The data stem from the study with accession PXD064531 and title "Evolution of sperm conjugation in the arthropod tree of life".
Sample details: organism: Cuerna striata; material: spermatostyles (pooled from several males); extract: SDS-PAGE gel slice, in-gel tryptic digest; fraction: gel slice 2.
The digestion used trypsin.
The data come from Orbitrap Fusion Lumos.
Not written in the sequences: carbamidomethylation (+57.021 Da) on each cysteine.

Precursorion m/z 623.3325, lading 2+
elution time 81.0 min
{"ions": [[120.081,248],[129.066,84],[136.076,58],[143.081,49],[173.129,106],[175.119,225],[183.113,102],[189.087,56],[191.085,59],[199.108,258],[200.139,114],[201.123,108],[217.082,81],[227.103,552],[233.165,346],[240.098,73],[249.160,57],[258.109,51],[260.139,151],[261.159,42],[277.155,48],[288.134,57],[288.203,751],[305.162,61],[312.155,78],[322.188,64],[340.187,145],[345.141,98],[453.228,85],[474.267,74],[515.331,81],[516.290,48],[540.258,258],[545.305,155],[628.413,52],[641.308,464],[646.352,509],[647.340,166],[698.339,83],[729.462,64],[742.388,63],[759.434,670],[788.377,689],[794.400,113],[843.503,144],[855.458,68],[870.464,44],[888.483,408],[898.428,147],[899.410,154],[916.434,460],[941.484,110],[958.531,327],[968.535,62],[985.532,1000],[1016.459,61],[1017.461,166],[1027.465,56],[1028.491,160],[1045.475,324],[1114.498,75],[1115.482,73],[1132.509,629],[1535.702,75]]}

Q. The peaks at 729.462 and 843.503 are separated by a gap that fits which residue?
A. Delta = 114.041; match: asparagine (N) (residue mass 114.043).

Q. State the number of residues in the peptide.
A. Length: 10 residues.

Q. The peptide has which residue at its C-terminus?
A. It is arginine (R).

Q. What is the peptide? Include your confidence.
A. TWDNTIINIR (very high, 99%)

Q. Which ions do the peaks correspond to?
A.
y1: 175.12
a2: 260.14
b2: 288.13
y2: 288.20
y4: 515.33
y5: 628.41
y6: 729.46
y7: 843.50
y8: 958.53
Likely co-fragmented peptide: FIPEITAADIR (2+, m/z 623.35): b2 261.16, y4 474.27, y5 545.31, y6 646.35, y7 759.43, y8 888.48, y9 985.53